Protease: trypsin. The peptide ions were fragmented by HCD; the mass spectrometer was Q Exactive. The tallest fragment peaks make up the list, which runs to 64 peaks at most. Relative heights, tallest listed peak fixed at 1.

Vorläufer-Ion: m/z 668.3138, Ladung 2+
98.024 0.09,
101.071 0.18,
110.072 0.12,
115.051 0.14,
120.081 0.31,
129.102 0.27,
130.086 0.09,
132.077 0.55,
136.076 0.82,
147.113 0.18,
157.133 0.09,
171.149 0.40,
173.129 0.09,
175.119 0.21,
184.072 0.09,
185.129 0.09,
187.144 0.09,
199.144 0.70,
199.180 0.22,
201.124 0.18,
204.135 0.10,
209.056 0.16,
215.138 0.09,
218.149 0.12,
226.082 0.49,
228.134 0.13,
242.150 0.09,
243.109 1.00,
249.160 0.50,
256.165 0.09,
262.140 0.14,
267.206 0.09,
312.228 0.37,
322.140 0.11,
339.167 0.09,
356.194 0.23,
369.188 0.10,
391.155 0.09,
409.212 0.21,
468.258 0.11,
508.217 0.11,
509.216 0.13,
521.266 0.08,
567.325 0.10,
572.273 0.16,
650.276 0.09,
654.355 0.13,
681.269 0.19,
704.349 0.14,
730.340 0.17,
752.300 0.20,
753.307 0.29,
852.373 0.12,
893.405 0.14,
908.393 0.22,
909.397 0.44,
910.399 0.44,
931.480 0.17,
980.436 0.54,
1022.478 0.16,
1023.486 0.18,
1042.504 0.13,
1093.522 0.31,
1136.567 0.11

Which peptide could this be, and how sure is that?
- NQISYSAYFDK (very strong)

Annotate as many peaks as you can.
* 101.071 = imm Q
* 120.081 = imm F
* 129.102 = y1-H2O
* 130.086 = y1-NH3
* 136.076 = imm Y
* 147.113 = y1
* 173.129 = IS-CO internal
* 201.124 = IS internal
* 226.082 = b2-NH3
* 242.150 = QI internal
* 243.109 = b2
* 262.140 = y2
* 322.140 = YSA internal
* 339.167 = b3-NH3
* 356.194 = b3
* 409.212 = y3
* 572.273 = y4
* 730.340 = y6
* 893.405 = y7
* 910.399 = b8-NH3
* 980.436 = y8
* 1093.522 = y9

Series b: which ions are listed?
b2 and b3.